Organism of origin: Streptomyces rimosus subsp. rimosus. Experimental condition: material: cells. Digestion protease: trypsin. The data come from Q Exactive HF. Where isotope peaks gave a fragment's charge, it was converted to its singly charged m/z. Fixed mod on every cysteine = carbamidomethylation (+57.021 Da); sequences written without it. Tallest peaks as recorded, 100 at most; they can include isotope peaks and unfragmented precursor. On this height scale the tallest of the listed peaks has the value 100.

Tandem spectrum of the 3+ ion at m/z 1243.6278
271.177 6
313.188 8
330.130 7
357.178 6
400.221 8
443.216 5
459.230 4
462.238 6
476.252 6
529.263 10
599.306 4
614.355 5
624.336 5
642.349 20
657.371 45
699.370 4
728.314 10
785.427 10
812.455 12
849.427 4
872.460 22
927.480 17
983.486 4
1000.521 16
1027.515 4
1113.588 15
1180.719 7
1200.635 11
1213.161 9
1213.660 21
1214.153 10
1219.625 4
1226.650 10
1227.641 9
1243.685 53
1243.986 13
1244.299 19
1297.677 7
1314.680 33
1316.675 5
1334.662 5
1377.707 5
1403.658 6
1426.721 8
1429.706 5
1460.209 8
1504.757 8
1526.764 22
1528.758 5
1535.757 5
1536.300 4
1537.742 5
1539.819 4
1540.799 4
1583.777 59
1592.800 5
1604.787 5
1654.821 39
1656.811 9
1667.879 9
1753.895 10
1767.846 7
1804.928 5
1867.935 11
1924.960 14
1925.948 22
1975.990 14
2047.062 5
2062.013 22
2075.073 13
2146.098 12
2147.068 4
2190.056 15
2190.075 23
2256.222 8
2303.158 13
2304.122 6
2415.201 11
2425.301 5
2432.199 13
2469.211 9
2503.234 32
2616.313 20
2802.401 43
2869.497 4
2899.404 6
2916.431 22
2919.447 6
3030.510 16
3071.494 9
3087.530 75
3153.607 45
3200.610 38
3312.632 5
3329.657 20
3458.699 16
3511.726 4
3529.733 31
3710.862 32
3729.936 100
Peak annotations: y6 (657.371) | y7 (785.427) | y8 (872.460) | y9 (1000.521) | y11 (1200.635) | y12 (1314.680) | y13 (1429.706) | y14 (1526.764) | y15 (1583.777) | y16 (1654.821) | y17 (1753.895) | y18 (1867.935) | y19 (1924.960) | y20 (2062.013) | y22 (2190.056) | y23 (2303.158) | y24 (2432.199) | y25 (2503.234) | y27 (2802.401) | y29 (3030.510) | y30 (3087.530) | y31 (3200.610) | y32 (3329.657) | y33 (3458.699) | y34 (3529.733) | b3 (271.177) | b4 (400.221) | b5 (529.263) | b6 (642.349) | b7 (699.370) | b8 (812.455) | b9 (927.480) | b11 (1226.650) | b12 (1297.677) | b13 (1426.721) | b14 (1539.819) | b16 (1667.879) | b17 (1804.928) | b19 (1975.990) | b20 (2075.073) | b21 (2146.098) | b24 (2415.201) | y9-NH3 (983.486) | y28-H2O (2899.404) | y30-NH3^2 (1535.757) | y32-NH3 (3312.632) | y32-NH3^2 (1656.811) | y34-H2O (3511.726) | b6-H2O (624.336) | a6 (614.355) | a20 (2047.062) | AEE internal (330.130) | AEEL internal (443.216) | y19 M+1 (1925.948)
Interpretation: AKAEELGLDWIAEIGAHGNVAGPDNSLQSQPSNAIR
Estimated probability: 0.99
PTMs: none
Formula: C160H254N48O55
Mass error: +1.7 ppm
Explained intensity: 61%
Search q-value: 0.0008
Organism: Streptomyces rimosus
Order taken from the database: A1-K2, W10-I11, G15-A16, S26-L27, P31-R36